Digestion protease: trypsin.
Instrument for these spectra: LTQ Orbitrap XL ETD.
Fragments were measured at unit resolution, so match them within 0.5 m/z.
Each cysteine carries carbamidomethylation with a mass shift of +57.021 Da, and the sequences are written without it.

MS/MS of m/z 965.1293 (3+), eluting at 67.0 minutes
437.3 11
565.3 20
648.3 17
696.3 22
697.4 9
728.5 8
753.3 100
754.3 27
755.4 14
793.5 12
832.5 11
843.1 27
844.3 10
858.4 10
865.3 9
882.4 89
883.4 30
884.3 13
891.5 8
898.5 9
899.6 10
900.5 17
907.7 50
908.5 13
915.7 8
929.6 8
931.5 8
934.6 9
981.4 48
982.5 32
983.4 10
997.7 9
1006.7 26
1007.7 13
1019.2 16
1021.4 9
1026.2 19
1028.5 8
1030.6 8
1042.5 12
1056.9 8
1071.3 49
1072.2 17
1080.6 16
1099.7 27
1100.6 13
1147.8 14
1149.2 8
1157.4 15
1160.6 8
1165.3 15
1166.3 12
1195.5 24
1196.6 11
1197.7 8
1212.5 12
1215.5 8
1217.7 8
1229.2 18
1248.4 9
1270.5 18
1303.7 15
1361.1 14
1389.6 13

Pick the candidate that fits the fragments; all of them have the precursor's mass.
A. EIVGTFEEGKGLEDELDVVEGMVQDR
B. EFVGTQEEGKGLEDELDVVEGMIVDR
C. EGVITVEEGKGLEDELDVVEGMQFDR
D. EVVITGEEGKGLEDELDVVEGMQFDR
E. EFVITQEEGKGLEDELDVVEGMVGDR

Answer C: EGVITVEEGKGLEDELDVVEGMQFDR.

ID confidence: confident, 99%
Annotation: [(437.3, "y3"), (565.3, "y4"), (696.3, "y5"), (697.4, "y5 13C"), (728.5, "b7"), (753.3, "y6"), (754.3, "y6 13C"), (793.5, "b15^2"), (832.5, "y14-18^2 or y22^3"), (865.3, "y7-17"), (882.4, "y7"), (883.4, "y7 13C"), (907.7, "b17^2"), (981.4, "y8"), (982.5, "y8 13C"), (997.7, "b19-18^2"), (1006.7, "b19^2"), (1019.2, "y18^2"), (1042.5, "b10"), (1071.3, "b20^2"), (1080.6, "y9"), (1099.7, "b21^2"), (1165.3, "b22^2"), (1195.5, "y10"), (1196.6, "y10 13C"), (1229.2, "b23^2")]